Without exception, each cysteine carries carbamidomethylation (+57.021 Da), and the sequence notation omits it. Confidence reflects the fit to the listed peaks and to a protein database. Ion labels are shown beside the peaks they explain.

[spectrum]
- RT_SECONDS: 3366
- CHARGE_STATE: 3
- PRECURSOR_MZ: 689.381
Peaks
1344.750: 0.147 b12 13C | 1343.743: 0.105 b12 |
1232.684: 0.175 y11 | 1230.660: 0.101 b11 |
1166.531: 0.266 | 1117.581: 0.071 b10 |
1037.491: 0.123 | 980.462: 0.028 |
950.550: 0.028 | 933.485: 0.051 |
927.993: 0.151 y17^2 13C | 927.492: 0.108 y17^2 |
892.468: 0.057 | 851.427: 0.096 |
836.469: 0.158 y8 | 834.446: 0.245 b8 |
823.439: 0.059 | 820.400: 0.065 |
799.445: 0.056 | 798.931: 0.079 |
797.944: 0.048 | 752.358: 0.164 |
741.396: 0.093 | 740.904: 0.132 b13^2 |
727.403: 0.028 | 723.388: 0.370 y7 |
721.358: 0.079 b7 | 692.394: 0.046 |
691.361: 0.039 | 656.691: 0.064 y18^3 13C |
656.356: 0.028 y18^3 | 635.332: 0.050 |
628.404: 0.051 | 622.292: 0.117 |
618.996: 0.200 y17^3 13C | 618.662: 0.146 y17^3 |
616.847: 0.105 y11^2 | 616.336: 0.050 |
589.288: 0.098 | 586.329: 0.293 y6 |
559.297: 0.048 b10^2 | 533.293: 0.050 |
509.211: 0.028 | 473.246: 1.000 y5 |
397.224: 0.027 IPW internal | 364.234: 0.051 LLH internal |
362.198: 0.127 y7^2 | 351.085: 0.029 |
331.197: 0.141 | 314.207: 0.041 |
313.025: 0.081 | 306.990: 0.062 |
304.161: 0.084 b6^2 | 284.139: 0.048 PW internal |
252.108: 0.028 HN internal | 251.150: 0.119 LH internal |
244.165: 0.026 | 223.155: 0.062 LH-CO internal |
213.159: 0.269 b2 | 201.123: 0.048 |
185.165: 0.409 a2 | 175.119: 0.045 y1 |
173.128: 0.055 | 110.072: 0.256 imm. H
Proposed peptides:
#1 VIAGEHNIPWLLHLPGSGR, probability 99%
PTMs: none; Molecular formula: C95H148N28O24; Calculated mass: 2065.1221 Da; Backbone bonds with an ion: 11 of 18; Protein match: Gamma-glutamylaminecyclotransferase (GGACT, Q9BVM4); Residues whose order the peaks leave open: A3-H6, P9-W10, P15-G18

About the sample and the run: The material is from Homo sapiens. Acquired with HCD fragmentation.